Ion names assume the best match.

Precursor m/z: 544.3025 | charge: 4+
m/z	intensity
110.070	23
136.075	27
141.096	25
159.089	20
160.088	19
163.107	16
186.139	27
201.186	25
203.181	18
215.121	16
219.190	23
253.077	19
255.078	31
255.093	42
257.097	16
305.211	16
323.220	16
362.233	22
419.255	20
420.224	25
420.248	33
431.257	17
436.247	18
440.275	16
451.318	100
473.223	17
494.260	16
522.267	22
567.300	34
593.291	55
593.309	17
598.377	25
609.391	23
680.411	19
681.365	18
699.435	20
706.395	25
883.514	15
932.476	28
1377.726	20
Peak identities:
ion	m/z
y1+ +K(+304.21)	451.318
y2+ +F	598.377
y3+ +T	699.435
y5+ +SP	883.514
b1+ +(+304.21)-G	362.233
b2+ +C(+57.02)	522.267
b3+ +A	593.309
b4+ +L	706.395
a2+	494.260
intact tag	305.211
Peptide call: (+304.21)-GC(+57.02)ALQC(+57.02)AILSPTFK(+304.21) (0.99)
Modified residues: an iTRAQ 8-plex tag on the N-terminus, carbamidomethylation on C2, carbamidomethylation on C6 and an iTRAQ 8-plex tag on K14; Calculated mass: 2173.1849 Da; Matched intensity: 28%; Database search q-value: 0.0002

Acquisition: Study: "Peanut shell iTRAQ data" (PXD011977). Taxonomy: Arachis hypogaea. The sample: run type: fraction series; material: shell; extract: high-pH reversed-phase peptide fraction; itraq channels: mixed treatment conditions. Peptides were produced with trypsin as the protease. Run on TripleTOF 5600.